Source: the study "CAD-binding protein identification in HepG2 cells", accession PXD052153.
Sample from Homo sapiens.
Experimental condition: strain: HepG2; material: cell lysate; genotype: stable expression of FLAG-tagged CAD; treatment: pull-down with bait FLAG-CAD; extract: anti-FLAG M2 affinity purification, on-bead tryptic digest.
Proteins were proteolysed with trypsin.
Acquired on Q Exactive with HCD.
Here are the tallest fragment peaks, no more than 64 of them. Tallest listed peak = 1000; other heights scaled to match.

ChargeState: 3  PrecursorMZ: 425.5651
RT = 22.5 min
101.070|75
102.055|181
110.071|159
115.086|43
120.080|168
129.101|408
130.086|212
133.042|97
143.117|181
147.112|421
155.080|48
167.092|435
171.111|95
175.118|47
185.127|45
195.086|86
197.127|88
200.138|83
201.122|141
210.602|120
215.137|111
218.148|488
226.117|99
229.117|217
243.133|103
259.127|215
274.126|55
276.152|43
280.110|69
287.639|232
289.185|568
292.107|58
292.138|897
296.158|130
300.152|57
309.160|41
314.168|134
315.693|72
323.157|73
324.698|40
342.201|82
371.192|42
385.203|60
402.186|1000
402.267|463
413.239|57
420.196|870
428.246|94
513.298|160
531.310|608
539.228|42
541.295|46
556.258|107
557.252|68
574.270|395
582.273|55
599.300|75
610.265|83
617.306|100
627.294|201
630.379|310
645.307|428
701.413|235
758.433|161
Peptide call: [+57.0215]-HPQPGAVELAAK (low); alternatively H[+57.0215]PQPGAVELAAK (very low)
The fragments leave the site open.
Taxon: Homo sapiens
Neutral mass: 1273.673 Da
Matched peaks, taking the likeliest candidate: 147.112 (y1), 218.148 (y2), 289.185 (y3), 402.267 (y4), 531.310 (y5), 630.379 (y6), 315.693 (y6²⁺), 701.413 (y7), 758.433 (y8), 428.246 (y9²⁺), 195.086 (b1), 292.138 (b2), 420.196 (b3), 210.602 (b3²⁺), 259.127 (b4²⁺), 574.270 (b5), 287.639 (b5²⁺), 645.307 (b6), 323.157 (b6²⁺), 129.101 (y1-H2O), 130.086 (y1-NH3), 200.138 (y2-H2O), 201.122 (y2-NH3), 513.298 (y5-H2O), 274.126 (b2-H2O), 402.186 (b3-H2O), 556.258 (b5-H2O), 627.294 (b6-H2O), 167.092 (a1), 143.117 (internal-AV-CO), 155.080 (internal-PG), 171.111 (internal-AV), 185.127 (internal-LA), 215.137 (internal-EL-CO), 226.117 (internal-PQ), 229.117 (internal-VE), 243.133 (internal-EL), 296.158 (internal-ELA-H2O), 300.152 (internal-AVE), 314.168 (internal-ELA), 342.201 (internal-VEL), 385.203 (internal-ELAA), 413.239 (internal-AVEL), 101.070 (imm(Q)), 102.055 (imm(E)), 110.071 (imm(H))